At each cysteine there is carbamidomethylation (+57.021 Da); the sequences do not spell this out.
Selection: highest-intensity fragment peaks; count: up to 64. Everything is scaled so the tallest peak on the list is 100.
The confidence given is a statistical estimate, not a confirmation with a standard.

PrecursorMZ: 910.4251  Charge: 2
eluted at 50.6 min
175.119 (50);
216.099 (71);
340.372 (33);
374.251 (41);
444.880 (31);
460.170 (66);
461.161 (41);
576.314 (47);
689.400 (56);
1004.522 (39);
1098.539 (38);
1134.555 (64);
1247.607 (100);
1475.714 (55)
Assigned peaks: no assignments
Candidate: unidentified
Observed mass: 1818.836 Da

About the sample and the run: Proteins were digested with trypsin. Mass spectrometer used: Q Exactive HF.